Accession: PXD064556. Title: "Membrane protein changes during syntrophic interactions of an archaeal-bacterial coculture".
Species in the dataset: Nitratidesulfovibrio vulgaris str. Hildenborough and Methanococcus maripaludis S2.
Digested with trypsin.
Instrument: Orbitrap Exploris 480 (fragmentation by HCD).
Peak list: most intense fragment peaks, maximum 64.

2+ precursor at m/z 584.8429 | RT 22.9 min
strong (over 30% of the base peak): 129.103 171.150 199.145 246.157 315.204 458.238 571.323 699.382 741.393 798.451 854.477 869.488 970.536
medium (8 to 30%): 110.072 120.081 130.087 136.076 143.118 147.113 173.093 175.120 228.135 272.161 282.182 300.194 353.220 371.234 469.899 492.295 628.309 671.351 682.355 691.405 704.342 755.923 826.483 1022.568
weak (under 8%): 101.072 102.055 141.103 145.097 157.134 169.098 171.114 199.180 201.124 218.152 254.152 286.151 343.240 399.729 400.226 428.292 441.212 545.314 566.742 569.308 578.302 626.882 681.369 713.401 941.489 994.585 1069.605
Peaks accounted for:
  101.072 Q immonium
  143.118 int AV-CO
  145.097 int TA-CO
  171.114 int AV
  171.150 a2
  173.093 int TA
  175.120 y1
  199.145 b2
  201.124 int VT
  228.135 int VQ
  246.157 y2
  254.152 int VTA-H2O
  272.161 int VTA
  282.182 b3-H2O
  300.194 b3
  353.220 b4-H2O
  371.234 b4
  399.729 y7^2
  441.212 y4-NH3
  458.238 y4
  571.323 y5
  681.369 y6-H2O
  682.355 y6-NH3
  699.382 y6
  798.451 y7
  869.488 y8
  970.536 y9
  1069.605 y10
Peptide call: VVTAVQLPDAR
Reliability: high
Modifications: none
Theoretical neutral mass: 1167.6612 Da
Precursor mass error: +8.6 ppm
Intensity explained: 58%
Backbone bonds with an ion: 9 of 10
Taxon: Nitratidesulfovibrio vulgaris
Neutral mass: 1167.671 Da
Order not shown by the fragments: P8-D9